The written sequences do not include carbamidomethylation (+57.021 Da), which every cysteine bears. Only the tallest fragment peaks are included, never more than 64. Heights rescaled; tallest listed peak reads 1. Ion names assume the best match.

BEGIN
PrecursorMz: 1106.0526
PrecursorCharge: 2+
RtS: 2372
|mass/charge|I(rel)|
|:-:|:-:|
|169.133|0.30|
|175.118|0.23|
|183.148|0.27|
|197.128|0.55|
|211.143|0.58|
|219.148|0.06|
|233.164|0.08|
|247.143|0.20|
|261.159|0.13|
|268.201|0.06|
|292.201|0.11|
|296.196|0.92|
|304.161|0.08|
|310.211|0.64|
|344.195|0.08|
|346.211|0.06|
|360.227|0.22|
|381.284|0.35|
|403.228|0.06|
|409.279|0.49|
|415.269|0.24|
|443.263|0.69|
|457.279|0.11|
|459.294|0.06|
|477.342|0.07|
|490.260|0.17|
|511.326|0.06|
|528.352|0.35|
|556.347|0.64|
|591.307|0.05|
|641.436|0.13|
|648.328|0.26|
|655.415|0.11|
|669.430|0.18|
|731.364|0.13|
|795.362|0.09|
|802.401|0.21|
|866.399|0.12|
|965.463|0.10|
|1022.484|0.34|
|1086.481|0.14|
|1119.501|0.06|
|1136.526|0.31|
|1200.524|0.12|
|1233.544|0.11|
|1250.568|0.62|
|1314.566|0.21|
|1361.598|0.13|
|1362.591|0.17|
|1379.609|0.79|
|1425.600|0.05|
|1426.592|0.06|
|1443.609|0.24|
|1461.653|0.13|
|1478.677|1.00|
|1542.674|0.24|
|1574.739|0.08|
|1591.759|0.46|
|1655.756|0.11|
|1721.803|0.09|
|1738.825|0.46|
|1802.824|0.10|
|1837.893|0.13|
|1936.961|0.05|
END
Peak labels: 175.118 = y1, 183.148 = a2, 211.143 = b2, 292.201 = b3-H2O, 296.196 = internal-PVV, 304.161 = y2, 310.211 = b3, 346.211 = internal-VVF, 360.227 = internal-VFI, 381.284 = a4, 403.228 = y3, 409.279 = b4, 443.263 = internal-PVVF, 459.294 = internal-VVFI, 490.260 = y4, 528.352 = a5, 556.347 = b5, 591.307 = y5, 641.436 = a6, 648.328 = y6, 655.415 = internal-PVVFIV, 669.430 = b6, 731.364 = y7-CH4SO, 795.362 = y7, 802.401 = y8-CH4SO, 866.399 = y8, 965.463 = y9-CH4SO, 1022.484 = y10-CH4SO, 1086.481 = y10, 1136.526 = y11-CH4SO, 1200.524 = y11, 1250.568 = y12-CH4SO, 1314.566 = y12, 1379.609 = y13-CH4SO, 1425.600 = y13-H2O, 1426.592 = y13-NH3, 1443.609 = y13, 1478.677 = y14-CH4SO, 1542.674 = y14, 1591.759 = y15-CH4SO, 1655.756 = y15, 1738.825 = y16-CH4SO, 1802.824 = y16, 1837.893 = y17-CH4SO, 1936.961 = y18-CH4SO
Ranking: {"LPVVFIVENNGYAM[Oxidation]GTSVER": "almost certain"}
Modified residues: oxidation on M14; Theoretical neutral mass: 2210.1042 Da; Error: -6.1 ppm; Explained intensity: 83%; Observed mass: 2210.091 Da

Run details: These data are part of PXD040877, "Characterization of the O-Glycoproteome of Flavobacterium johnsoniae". The sample is from Flavobacterium johnsoniae UW101. Recorded for this sample: strain: UW101; material: soluble fraction; extract: SDS-PAGE gel bands, trypsin digest. Digested with trypsin. Mass spectrometer used: Orbitrap Fusion Lumos.